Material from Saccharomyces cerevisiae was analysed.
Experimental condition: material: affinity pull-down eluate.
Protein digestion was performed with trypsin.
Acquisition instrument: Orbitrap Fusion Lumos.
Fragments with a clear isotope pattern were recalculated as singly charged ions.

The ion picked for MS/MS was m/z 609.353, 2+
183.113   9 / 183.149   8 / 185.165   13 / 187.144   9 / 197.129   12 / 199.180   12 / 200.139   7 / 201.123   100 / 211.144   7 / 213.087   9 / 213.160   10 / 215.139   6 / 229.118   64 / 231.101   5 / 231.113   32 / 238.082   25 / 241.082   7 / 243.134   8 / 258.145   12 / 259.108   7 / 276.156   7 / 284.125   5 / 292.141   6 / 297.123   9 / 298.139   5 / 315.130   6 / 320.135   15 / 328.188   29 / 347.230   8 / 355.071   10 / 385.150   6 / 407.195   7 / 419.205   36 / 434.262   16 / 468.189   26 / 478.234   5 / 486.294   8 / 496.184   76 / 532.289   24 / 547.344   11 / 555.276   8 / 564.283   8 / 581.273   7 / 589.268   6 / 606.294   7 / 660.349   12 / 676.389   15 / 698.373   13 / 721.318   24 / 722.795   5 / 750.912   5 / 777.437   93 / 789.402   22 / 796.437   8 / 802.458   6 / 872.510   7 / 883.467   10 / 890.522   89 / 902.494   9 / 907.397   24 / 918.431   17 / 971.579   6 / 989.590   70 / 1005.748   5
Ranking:
1) DIVLTEISSLK - 99%
Share of listed intensity explained: 50% | Cleavages seen: 7 of 10 | From protein: Anaphase-promoting complex subunit 1 (APC1, P53886) | Protein's organism: Saccharomyces cerevisiae
Peak assignments: 185.165: int. IV-CO, 187.144: int. LT-CO, 197.129: int. LT-H2O, 201.123: a2, 213.160: int. IV, 215.139: int. LT, 229.118: b2, 243.134: int. EI, 328.188: b3, 347.230: y3, 434.262: y4, 486.294: y9-H2O++, 547.344: y5, 676.389: y6, 777.437: y7, 872.510: y8-H2O, 890.522: y8, 971.579: y9-H2O, 989.590: y9